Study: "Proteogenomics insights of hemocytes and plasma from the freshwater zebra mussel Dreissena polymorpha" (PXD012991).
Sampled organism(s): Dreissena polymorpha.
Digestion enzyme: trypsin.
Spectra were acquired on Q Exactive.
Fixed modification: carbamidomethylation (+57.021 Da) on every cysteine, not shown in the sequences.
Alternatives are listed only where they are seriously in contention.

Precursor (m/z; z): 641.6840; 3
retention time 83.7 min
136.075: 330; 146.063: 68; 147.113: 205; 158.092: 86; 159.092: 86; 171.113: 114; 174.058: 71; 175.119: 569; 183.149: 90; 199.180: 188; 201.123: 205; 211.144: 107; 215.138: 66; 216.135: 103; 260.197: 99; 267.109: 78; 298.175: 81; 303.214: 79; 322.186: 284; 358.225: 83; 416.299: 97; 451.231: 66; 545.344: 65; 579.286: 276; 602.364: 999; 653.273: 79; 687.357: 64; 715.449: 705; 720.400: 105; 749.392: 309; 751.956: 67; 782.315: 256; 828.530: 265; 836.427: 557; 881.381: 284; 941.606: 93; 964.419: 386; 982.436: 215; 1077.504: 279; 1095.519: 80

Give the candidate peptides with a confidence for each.
[+42.0106]-MNVEHEVTLLIGEIKR
Chance of being right: 0.99

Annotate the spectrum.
[(146.063, "a1"), (158.092, "y1-NH3"), (171.113, "internal-IG"), (174.058, "b1"), (175.119, "y1"), (201.123, "internal-VT"), (215.138, "internal-TL"), (267.109, "internal-EH"), (303.214, "y2"), (358.225, "y6++"), (416.299, "y3"), (545.344, "y4"), (602.364, "y5"), (653.273, "b5"), (715.449, "y6"), (782.315, "b6"), (828.530, "y7"), (881.381, "b7"), (941.606, "y8"), (964.419, "b8-H2O"), (982.436, "b8"), (1077.504, "b9-H2O"), (1095.519, "b9")]